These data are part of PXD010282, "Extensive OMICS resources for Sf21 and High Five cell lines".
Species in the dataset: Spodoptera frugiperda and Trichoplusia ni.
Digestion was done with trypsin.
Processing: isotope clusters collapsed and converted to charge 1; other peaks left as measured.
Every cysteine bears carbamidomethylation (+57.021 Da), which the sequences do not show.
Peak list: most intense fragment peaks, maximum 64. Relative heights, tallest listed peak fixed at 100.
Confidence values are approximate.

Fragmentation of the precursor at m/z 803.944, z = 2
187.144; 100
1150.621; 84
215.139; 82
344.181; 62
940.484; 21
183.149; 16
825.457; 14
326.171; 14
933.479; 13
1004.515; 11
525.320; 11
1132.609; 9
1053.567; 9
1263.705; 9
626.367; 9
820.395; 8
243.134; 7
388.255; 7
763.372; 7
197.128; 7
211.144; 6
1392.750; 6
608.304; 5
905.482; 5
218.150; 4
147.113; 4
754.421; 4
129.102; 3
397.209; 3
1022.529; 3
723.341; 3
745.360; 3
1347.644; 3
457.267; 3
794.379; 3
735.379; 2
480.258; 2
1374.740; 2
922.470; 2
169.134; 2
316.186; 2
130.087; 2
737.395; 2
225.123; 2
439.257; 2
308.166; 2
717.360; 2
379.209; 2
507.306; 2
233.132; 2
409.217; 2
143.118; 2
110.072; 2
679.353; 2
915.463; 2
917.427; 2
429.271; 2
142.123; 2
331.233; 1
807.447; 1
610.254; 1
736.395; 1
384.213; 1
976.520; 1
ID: TIELPIDAQTHGLAK, near certain, 99%
Elemental formula: C71H119N19O23 | Intensity explained: 83% | Cleavages seen: 12 of 14 | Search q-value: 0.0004 | Precursor neutral mass: 1605.873 Da | Stretches of unproven order: T1-I2, T10-H11
Peak assignments: {"H immonium": 110.072, "y_1-H2O": 129.102, "y_1-NH3": 130.087, "y_1": 147.113, "internal-LP-CO": 183.149, "a_2": 187.144, "b_2-H2O": 197.128, "internal-LP": 211.144, "b_2": 215.139, "y_2": 218.150, "internal-IE-H2O": 225.123, "internal-IE": 243.134, "a_3": 316.186, "b_3-H2O": 326.171, "y_3": 331.233, "b_3": 344.181, "internal-HGLA": 379.209, "y_4": 388.255, "internal-PIDA": 397.209, "internal-THGL": 409.217, "a_4": 429.271, "b_4-H2O": 439.257, "b_4": 457.267, "y_6": 626.367, "y_7-NH3": 737.395, "y_7": 754.421, "y_8-H2O": 807.447, "y_8": 825.457, "y_9-H2O": 922.470, "y_9": 940.484, "y_10": 1053.567, "y_11-H2O": 1132.609, "y_11": 1150.621, "y_12": 1263.705, "y_13-H2O": 1374.740, "y_13": 1392.750}